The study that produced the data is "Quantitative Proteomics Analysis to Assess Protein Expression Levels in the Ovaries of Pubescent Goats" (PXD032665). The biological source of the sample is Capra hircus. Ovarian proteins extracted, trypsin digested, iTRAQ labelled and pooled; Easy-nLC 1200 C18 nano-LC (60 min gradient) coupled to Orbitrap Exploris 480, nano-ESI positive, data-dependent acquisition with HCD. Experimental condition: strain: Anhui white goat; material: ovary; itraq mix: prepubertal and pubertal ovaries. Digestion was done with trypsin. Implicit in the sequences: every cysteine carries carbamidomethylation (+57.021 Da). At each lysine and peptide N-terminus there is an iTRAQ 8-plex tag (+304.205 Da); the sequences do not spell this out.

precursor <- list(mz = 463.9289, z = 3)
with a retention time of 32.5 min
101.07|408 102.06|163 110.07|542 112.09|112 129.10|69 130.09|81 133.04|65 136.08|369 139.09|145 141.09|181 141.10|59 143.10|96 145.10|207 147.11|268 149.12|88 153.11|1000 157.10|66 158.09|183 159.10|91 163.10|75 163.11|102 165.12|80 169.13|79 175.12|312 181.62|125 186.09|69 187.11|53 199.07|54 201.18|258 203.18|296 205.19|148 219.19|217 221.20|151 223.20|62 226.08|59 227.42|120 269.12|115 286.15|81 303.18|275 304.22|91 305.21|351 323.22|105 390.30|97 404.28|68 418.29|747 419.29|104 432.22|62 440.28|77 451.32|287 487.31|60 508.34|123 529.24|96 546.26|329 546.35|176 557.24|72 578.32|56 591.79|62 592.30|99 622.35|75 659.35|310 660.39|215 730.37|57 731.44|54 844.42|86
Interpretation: LQNALNEQR, probability 0.99
Modified residues: only the fixed ones | Monoisotopic mass: 1388.7679 Da | Matched intensity: 38% | Neutral mass: 1388.765 Da | Stretches of unproven order: none
Fragment ions:
101.07|408[Q immonium] 102.06|163[E immonium] 110.07|542[unassigned] 112.09|112[R-17 immonium] 129.10|69[unassigned] 130.09|81[unassigned] 133.04|65[unassigned] 136.08|369[unassigned] 139.09|145[unassigned] 141.09|181[unassigned] 141.10|59[unassigned] 143.10|96[unassigned] 145.10|207[unassigned] 147.11|268[unassigned] 149.12|88[unassigned] 153.11|1000[unassigned] 157.10|66[unassigned] 158.09|183[y1-17] 159.10|91[unassigned] 163.10|75[unassigned] 163.11|102[unassigned] 165.12|80[unassigned] 169.13|79[unassigned] 175.12|312[y1] 181.62|125[unassigned] 186.09|69[unassigned] 187.11|53[unassigned] 199.07|54[unassigned] 201.18|258[unassigned] 203.18|296[unassigned] 205.19|148[unassigned] 219.19|217[unassigned] 221.20|151[unassigned] 223.20|62[unassigned] 226.08|59[unassigned] 227.42|120[unassigned] 269.12|115[unassigned] 286.15|81[y2-17] 303.18|275[y2] 304.22|91[unassigned] 305.21|351[whole tag] 323.22|105[unassigned] 390.30|97[a1] 404.28|68[unassigned] 418.29|747[b1] 419.29|104[unassigned] 432.22|62[y3] 440.28|77[unassigned] 451.32|287[unassigned] 487.31|60[unassigned] 508.34|123[unassigned] 529.24|96[y4-17] 546.26|329[y4] 546.35|176[b2] 557.24|72[unassigned] 578.32|56[unassigned] 591.79|62[unassigned] 592.30|99[unassigned] 622.35|75[unassigned] 659.35|310[y5] 660.39|215[b3] 730.37|57[y6] 731.44|54[b4] 844.42|86[y7]